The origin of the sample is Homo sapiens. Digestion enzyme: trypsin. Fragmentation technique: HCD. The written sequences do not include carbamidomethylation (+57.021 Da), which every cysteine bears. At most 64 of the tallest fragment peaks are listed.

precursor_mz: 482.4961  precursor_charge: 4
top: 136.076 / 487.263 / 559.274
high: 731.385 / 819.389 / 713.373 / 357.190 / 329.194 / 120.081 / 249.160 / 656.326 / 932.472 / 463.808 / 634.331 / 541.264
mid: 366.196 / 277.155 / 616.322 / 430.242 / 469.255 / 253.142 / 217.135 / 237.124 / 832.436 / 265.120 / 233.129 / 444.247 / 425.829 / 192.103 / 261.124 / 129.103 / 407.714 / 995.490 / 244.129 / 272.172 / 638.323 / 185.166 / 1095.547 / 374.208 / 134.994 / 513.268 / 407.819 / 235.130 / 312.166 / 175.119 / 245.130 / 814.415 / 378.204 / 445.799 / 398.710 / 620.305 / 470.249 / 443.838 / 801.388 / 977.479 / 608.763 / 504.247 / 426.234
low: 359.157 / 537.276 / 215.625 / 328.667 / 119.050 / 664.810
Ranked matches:
- KDSIDPYIYTPFGTGPR (confidence 99%)
PTMs: none
Formula: C89H131N21O27
Calculated mass: 1925.9523 Da
Matched intensity: 84%
Bond coverage: 14 of 16
Source protein: Cytochrome P450 3A5 (CYP3A5, P20815)
Position in protein: 423-439
Protein's organism: Homo sapiens
Observed mass: 1925.955 Da
Annotated peaks: 120.081 (immonium F), 136.076 (immonium Y), 175.119 (y1), 215.625 (y4^2+), 217.135 (int PF-CO), 233.129 (int PY-CO), 235.130 (y5-H2O^2+), 237.124 (int YT-CO), 244.129 (b2), 245.130 (int PF), 249.160 (int YI-CO), 261.124 (int PY), 265.120 (int YT), 272.172 (y2), 277.155 (int YI), 312.166 (y3-NH3), 328.667 (b6^2+), 329.194 (y3), 357.190 (y7-H2O^2+), 366.196 (y7^2+), 374.208 (int PYI), 378.204 (int IYT), 407.714 (y8-H2O^2+), 426.234 (b4-H2O), 430.242 (y4), 444.247 (b4), 469.255 (y5-H2O), 487.263 (y5), 537.276 (int PYIY), 541.264 (b5-H2O), 559.274 (b5), 616.322 (y6-H2O), 634.331 (y6), 638.323 (int PYIYT), 656.326 (b6), 713.373 (y7-H2O), 731.385 (y7), 814.415 (y8-H2O), 819.389 (b7), 832.436 (y8), 932.472 (b8), 977.479 (y9-H2O), 995.490 (y9), 1095.547 (b9)